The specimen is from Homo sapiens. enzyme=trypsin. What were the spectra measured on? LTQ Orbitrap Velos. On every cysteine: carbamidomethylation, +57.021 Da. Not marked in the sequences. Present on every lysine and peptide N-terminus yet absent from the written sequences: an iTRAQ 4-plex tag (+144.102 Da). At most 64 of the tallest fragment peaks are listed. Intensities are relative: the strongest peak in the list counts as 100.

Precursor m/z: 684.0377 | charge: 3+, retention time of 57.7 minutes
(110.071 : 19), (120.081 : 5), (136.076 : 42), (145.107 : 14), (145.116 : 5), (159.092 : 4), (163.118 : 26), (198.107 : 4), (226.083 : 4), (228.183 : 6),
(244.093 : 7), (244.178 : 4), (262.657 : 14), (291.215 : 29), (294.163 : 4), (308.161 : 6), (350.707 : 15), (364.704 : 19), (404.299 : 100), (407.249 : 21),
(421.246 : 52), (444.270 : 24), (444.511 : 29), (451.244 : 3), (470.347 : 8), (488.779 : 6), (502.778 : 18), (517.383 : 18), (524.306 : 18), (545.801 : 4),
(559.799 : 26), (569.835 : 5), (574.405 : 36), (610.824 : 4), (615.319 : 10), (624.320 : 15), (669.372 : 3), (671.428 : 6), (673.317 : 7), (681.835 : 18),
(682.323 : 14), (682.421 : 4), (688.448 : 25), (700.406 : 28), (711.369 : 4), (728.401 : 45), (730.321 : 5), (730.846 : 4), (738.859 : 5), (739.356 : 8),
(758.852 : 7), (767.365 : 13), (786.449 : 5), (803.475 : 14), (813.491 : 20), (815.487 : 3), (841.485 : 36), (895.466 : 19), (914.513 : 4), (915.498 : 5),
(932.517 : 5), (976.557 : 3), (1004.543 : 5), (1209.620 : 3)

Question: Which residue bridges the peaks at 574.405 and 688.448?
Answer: Gap: 114.043 | Match: asparagine (N) | Residue mass: 114.043

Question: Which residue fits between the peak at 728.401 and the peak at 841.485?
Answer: The separation is 113.084, consistent with leucine or isoleucine (L/I) at residue mass 113.084.

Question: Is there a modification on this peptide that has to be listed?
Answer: No, nothing to report.

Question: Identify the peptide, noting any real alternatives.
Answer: RGPCIIYNEDNGIIK
Certainty: 99%

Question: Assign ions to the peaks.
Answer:
291.215 → y1
404.299 → y2
517.383 → y3
574.405 → y4
688.448 → y5
803.475 → y6
932.517 → y7
1209.620 → y9
615.319 → b4
308.161 → b4^2
728.401 → b5
364.704 → b5^2
841.485 → b6
421.246 → b6^2
1004.543 → b7
502.778 → b7^2
559.799 → b8^2
624.320 → b9^2
681.835 → b10^2
738.859 → b11^2
767.365 → b12^2
671.428 → y5-17
786.449 → y6-17
914.513 → y7-18
915.498 → y7-17
711.369 → b5-17
673.317 → b10-17^2
758.852 → b12-17^2
700.406 → a5
813.491 → a6
976.557 → a7
226.083 → int(NE-18)
244.093 → int(NE)
136.076 → immonium Y
739.356 → b11^2 13C

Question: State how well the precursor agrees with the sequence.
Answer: By calculation the m/z is 684.0380, which means an error of -0.4 ppm.

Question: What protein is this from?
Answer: Large ribosomal subunit protein uL4 (RPL4, P36578), residues 205 to 219.

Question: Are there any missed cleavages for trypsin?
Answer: Yes; the enzyme missed 1, after R1.